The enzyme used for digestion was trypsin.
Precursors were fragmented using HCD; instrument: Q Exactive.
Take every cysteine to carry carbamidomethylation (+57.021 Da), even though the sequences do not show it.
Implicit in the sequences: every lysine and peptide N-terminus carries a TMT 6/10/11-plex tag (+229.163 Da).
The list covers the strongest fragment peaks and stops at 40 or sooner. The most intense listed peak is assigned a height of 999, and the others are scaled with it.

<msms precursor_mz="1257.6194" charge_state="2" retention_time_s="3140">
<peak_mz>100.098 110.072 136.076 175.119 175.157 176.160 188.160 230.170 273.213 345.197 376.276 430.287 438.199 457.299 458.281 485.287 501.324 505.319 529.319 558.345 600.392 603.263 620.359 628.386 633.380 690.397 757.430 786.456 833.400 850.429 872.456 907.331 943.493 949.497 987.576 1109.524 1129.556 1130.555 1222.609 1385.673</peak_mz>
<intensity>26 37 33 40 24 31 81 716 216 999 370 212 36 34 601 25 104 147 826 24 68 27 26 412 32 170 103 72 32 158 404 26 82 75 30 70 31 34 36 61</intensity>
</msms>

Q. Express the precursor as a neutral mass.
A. A neutral mass of 2513.224 Da follows from (m/z − 1.00728) × 2.

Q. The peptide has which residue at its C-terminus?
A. Lysine, symbol K.

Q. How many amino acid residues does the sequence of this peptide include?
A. The peptide has 18 residues.

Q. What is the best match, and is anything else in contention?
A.
1. DLAVEDAGEYLCVCGQEK 99%

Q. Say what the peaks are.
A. 376.276 y1 | 505.319 y2 | 633.380 y3 | 690.397 y4 | 850.429 y5 | 949.497 y6 | 1109.524 y7 | 1222.609 y8 | 1385.673 y9 | 345.197 b1 | 458.281 b2 | 529.319 b3 | 628.386 b4 | 757.430 b5 | 872.456 b6 | 943.493 b7 | 1129.556 b9 | 833.400 y5-17 | 430.287 a2 | 501.324 a3 | 600.392 a4 | 136.076 imm. Y | 230.170 cleaved tag | 1130.555 b9 13C

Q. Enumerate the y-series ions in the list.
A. y1, y2, y3, y4, y5, y6, y7, y8 and y9.